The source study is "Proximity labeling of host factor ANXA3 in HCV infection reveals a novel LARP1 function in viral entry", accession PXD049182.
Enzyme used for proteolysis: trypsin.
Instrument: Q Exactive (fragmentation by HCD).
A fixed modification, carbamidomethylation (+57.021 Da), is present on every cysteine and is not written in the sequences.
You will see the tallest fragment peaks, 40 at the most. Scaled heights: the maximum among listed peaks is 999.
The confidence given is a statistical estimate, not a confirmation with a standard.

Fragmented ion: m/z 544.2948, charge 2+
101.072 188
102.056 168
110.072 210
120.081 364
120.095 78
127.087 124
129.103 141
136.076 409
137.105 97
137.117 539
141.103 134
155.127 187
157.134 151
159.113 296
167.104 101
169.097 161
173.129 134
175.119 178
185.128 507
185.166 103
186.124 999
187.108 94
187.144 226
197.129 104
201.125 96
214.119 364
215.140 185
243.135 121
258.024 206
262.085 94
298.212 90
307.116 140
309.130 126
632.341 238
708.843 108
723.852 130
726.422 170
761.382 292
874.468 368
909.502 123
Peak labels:
102.056 immonium E
136.076 immonium Y
185.128 y1
186.124 a2
214.119 b2
632.341 y5
761.382 y6
874.468 y7
Rank 1: NVIEAVYNR[+10.0083] (99%)
Modifications: a heavy SILAC label on R9
Error: +4.9 ppm
Matched intensity: 39%
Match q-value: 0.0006
From protein: Protein phosphatase 1A (PPM1A, P35813)
Protein positions: 356-364
Observed mass: 1086.575 Da
Residues whose order the peaks leave open: N1-V2, A5-N8